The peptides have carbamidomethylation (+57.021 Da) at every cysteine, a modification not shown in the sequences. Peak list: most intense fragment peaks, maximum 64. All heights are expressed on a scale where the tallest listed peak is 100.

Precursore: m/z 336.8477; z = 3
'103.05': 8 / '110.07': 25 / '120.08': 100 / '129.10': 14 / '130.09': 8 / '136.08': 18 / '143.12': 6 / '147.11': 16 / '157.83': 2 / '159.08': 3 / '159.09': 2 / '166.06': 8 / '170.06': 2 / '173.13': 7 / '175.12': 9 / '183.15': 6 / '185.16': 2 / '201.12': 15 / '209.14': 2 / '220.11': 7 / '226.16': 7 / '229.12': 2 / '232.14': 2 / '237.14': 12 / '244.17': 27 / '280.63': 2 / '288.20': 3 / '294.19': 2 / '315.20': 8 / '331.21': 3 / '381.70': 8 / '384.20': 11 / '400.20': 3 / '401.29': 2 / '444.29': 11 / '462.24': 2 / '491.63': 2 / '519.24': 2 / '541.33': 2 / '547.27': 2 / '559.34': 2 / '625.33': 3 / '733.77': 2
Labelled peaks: 110.07 (immonium H), 120.08 (immonium F), 129.10 (y1-H2O), 130.09 (y1-NH3), 136.08 (immonium Y), 147.11 (y1), 209.14 (VH-CO internal), 226.16 (y2-H2O), 237.14 (VH internal), 244.17 (y2), 315.20 (y3), 381.70 (y6 2+), 384.20 (b3), 400.20 (VHY internal), 519.24 (HYFA internal), 547.27 (b4), 625.33 (y5)
ID: FVHYFAPK (firm)
Modifications: none
Calculated monoisotopic mass: 1007.5229 Da
Precursor error: -1.6 ppm
Bond coverage: 6 of 7
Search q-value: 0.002
Protein match: Inter-alpha-trypsin inhibitor heavy chain H5 (ITIH5, Q86UX2)
Location: 280-287
Observed mass: 1007.521 Da
Specificity: one end was not made by the enzyme

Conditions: The sample is from Homo sapiens. The sample: material: brain microvessels; extract: tryptic peptides (FASP). Enzyme used for proteolysis: trypsin. Acquired on Q Exactive HF with HCD.